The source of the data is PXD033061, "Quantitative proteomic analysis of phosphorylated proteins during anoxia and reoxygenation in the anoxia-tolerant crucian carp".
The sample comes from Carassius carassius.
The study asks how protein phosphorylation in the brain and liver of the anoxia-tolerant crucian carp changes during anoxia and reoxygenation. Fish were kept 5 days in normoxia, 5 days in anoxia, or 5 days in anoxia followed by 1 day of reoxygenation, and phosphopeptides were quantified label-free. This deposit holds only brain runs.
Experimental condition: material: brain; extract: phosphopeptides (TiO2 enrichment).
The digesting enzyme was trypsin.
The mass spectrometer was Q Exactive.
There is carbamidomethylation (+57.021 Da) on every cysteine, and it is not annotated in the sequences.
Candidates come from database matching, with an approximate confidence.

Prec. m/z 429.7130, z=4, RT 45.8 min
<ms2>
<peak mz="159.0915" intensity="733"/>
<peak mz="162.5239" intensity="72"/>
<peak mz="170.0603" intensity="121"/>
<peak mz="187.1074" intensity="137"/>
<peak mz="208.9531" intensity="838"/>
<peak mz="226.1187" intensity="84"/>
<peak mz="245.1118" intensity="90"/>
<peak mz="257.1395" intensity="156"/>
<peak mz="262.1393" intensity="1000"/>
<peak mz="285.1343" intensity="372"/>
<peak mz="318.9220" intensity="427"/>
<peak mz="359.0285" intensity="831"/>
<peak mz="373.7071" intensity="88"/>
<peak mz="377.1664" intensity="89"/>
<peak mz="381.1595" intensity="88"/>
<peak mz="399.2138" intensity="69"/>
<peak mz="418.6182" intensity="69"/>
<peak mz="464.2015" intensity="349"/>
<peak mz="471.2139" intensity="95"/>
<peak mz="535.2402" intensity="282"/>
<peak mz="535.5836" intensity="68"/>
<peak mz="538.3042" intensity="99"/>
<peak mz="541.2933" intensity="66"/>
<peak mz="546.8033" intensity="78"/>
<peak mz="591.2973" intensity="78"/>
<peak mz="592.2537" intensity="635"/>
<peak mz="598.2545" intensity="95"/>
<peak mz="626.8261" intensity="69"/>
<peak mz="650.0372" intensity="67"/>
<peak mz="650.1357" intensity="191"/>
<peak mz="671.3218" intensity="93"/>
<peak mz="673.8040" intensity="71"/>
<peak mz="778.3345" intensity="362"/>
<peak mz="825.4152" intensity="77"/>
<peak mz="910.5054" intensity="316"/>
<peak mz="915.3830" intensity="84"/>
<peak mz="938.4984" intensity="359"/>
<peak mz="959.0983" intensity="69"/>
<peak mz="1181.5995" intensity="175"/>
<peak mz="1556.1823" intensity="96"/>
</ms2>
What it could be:
- LKQFHFHWGASDDK - 0.99
PTMs: none; Chemical formula: C80H110N22O21; Mass error: +0.8 ppm; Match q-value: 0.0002
Peak assignments: y2 at 262.1393, y3 at 377.1664, y4 at 464.2015, y5 at 535.2402, y6 at 592.2537, y7 at 778.3345, y8 at 915.3830, y11++ at 673.8040, b7 at 938.4984, b9 at 1181.5995, b9++ at 591.2973, b10++ at 626.8261, y2-NH3 at 245.1118, y7-NH3++ at 381.1595, a7 at 910.5054, int(FH-CO) at 257.1395, int(FH) at 285.1343, int(FHW) at 471.2139, immonium W at 159.0915